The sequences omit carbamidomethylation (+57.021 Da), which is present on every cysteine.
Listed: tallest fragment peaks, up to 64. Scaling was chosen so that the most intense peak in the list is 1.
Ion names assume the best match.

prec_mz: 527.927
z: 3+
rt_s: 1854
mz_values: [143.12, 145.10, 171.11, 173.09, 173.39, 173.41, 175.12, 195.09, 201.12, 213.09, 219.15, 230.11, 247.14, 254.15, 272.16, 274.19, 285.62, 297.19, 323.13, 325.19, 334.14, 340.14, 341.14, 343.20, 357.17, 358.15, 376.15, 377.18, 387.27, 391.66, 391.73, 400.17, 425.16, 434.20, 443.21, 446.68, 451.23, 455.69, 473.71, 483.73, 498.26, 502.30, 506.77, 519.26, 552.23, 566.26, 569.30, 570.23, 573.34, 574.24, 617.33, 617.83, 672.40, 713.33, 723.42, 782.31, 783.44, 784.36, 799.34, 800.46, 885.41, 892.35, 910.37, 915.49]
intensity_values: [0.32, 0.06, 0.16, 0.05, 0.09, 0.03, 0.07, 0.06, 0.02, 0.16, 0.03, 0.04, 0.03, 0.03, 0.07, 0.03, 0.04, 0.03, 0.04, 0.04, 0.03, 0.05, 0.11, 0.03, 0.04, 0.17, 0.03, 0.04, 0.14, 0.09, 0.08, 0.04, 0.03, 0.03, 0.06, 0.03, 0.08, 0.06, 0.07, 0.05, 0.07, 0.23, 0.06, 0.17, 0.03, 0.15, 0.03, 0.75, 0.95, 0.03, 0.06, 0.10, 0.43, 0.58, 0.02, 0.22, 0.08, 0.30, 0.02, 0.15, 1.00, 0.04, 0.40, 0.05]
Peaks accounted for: y1 = 175.12; b2 = 195.09; int(PD) = 213.09; y2 = 274.19; b5++ = 285.62; b6++ = 334.14; b3-H2O = 340.14; int(PDQ) = 341.14; b3 = 358.15; int(YPD) = 376.15; y3 = 387.27; b7++ = 391.66; y7-H2O++ = 391.73; int(PDPD) = 425.16; b8-H2O++ = 446.68; b8++ = 455.69; y9-NH3++ = 498.26; y4 = 502.30; y9++ = 506.77; b5 = 570.23; y5 = 573.34; y6 = 672.40; b7 = 782.31; y7-NH3 = 783.44; y7 = 800.46; b8-H2O = 892.35; b8 = 910.37; y8 = 915.49
Leading candidate: HGYPDPDQVADLVR (0.99)
Mods: none; Molecular formula: C69H104N20O23; Explained intensity: 54%; Bond coverage: 11 of 13; Protein: L-allo-threonine aldolase (ltaA, A0A0D8FWA9); Precursor neutral mass: 1580.759 Da
Likely interfering peptide: AVTAFDFER (2+, m/z 528.26): b2 = 171.11; b3 = 272.16; b4 = 343.20; y3 = 451.23; y4 = 566.26; y5 = 713.33; y6 = 784.36; y7 = 885.41

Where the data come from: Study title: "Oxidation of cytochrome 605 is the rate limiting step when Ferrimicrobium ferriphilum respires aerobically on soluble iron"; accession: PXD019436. The sample material stems from Ferrimicrobium acidiphilum DSM 19497. The sample: run type: fraction series; strain: DSM 19497; material: cells; fraction: basic reverse phase fraction 07. The digest was prepared with trypsin. Spectra were recorded on Orbitrap Fusion using HCD fragmentation.